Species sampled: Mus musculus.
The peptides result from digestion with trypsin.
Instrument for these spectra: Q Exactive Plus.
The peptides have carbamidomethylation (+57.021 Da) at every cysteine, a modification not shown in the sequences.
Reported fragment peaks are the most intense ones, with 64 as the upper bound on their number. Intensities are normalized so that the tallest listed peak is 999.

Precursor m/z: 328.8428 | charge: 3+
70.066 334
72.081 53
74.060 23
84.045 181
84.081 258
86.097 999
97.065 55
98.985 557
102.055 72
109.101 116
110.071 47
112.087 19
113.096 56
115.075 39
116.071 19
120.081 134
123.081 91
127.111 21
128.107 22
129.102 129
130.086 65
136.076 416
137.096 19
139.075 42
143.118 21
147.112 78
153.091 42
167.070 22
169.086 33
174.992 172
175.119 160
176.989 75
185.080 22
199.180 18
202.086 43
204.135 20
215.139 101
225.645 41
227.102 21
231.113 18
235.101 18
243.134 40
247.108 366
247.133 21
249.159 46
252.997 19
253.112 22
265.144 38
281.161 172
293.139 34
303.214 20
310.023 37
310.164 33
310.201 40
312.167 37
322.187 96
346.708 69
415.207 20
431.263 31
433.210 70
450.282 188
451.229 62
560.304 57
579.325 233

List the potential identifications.
EYLEFRK
How sure: 95%
Other candidates: n/a

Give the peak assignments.
mz,ion
86.097,immonium L/I
136.076,immonium Y
84.081,immonium K-NH3
579.325,y4
450.282,y3
84.045,immonium E-H2O
281.161,y4-H2O²⁺
120.081,immonium F
129.102,y1-H2O
147.112,y1
102.055,a1
346.708,y5²⁺
130.086,y1-NH3
225.645,y3²⁺
74.060,y1²⁺
303.214,y2
112.087,immonium R-NH3

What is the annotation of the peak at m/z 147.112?
Ion: y1. m/z: 147.112. Corresponds to the last residue (K), charge 1+.

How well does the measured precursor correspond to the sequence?
Calculated m/z: 328.8432; error: -1.1 ppm.